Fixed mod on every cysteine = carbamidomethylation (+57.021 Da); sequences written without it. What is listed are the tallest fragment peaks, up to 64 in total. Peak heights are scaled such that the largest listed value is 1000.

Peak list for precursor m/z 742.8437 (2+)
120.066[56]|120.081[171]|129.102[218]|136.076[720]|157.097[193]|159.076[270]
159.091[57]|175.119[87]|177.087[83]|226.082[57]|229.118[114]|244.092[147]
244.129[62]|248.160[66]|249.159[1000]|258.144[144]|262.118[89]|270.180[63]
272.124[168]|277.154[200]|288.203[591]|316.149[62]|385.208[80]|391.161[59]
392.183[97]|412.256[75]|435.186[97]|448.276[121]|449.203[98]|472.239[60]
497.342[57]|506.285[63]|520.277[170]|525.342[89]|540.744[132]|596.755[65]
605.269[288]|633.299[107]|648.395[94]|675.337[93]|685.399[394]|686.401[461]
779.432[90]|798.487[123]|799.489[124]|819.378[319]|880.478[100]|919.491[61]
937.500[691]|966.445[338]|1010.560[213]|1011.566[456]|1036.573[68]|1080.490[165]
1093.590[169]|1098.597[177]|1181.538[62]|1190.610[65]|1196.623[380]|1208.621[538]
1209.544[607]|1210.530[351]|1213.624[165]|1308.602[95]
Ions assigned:
y1 120.066
y2 177.087
b5 633.299
b6 819.378
b7 966.445
b8 1080.490
b8^2 540.744
b9^2 605.269
b10 1308.602
y2-H2O 159.076
y3-H2O 258.144
b9-NH3^2 596.755
internal FNE 391.161
imm F 120.081
imm Y 136.076
imm W 159.091
Match: RPESYWFNEVGT
Est. probability: 0.99
Theoretical neutral mass: 1483.6732 Da | Mass error: -0.2 ppm | Share of listed intensity explained: 24% | Cleavages seen: 7 of 11 | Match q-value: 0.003 | Neutral mass: 1483.673 Da | Residues the ladder does not order: R1-Y5

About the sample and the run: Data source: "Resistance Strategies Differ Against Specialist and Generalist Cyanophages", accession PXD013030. Sample details: organism: Synechococcus; treatment: uninfected. Enzyme: trypsin. Fragmentation by HCD; spectra measured on Q Exactive.